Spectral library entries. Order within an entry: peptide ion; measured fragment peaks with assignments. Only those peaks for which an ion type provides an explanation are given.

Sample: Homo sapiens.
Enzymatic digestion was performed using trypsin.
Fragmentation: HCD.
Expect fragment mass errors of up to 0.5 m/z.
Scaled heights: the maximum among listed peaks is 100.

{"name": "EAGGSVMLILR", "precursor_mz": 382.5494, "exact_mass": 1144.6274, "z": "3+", "mz": [158.1,175.1,201.2,251.1,258.1,288.2,364.3,401.3,501.3,514.3], "intensity": [25,100,28,74,17,43,35,48,18,13], "label": ["y1-NH3+ or b4++","y1+","b2+","b6++","b3+","y2+","b8-H2O++ or y6-NH3++","y3+","b6+","y4+"]}
ID confidence: secure, 99%

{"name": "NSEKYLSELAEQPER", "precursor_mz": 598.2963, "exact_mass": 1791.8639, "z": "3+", "mz": [136.1,175.2,185.2,201.2,368.2,384.3,401.3,402.3,467.4,476.4,529.3,530.4,640.4,658.4,659.4,712.4,729.4,730.3,735.4,842.4,843.5,933.4,951.5,952.5], "intensity": [16,29,15,40,18,17,94,21,15,18,63,24,23,95,40,17,100,51,18,31,14,18,61,33], "label": ["immonium Y","y1+","b2-NH3+","y3++","b6++","y3-NH3+","y3+","y3+ isotope","b8-H2O++","b8++","y4+","y4+ isotope","y5-H2O+","y5+","y5+ isotope","y6-NH3+","y6+","y6+ isotope","b6+","y7+","y7+ isotope","b8-H2O+","b8+","b8+ isotope"]}
ID confidence: secure, 99%

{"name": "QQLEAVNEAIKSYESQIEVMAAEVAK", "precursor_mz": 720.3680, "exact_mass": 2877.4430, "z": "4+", "mz": [129.1,136.1,201.2,317.3,353.2,482.2,517.3,553.3,570.3,588.3,589.3,651.4,652.3,702.4,793.6,818.4,819.5,892.1,910.2,947.5,965.5,966.5,983.5,1060.6,1096.7], "intensity": [100,33,23,21,21,21,42,30,22,63,22,22,25,28,26,77,47,24,43,95,24,28,23,32,19], "label": ["y1-H2O+","immonium Y","y2-NH3+","y3+","b3-NH3+","b4-NH3+","y5+","b5-NH3+","b5+","y6+","y6+ isotope","b6-H2O+","b6-NH3+","y7-NH3+","b14-H2O++","y8+","y8+ isotope","y16++","b16++","y9+","b9-H2O+","b17++ or b9-NH3+","b9+","y10+","b10+ or y20-H2O++"]}
ID confidence: secure, 99%

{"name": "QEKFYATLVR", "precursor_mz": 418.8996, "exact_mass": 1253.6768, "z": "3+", "mz": [120.1,136.2,175.2,240.2,257.2,274.2,369.2,387.3,388.3,413.1,470.4,488.4,489.3,515.4,516.3,517.3,559.4,560.4,704.4,722.5,723.5,869.6], "intensity": [34,95,57,16,20,48,13,54,14,9,10,100,31,13,47,21,52,16,6,19,8,12], "label": ["immonium F","immonium Y","y1+","b2-H2O+","y2-NH3+","y2+","b3-NH3+ or y3-H2O+","y3+","y3+ isotope","precursor-H2O+++","y4-H2O+","y4+","y4+ isotope","b4-H2O+","b4-NH3+","b4-NH3+ isotope","y5+","y5+ isotope","y6-H2O+","y6+","y6+ isotope","y7+"]}
ID confidence: secure, 99%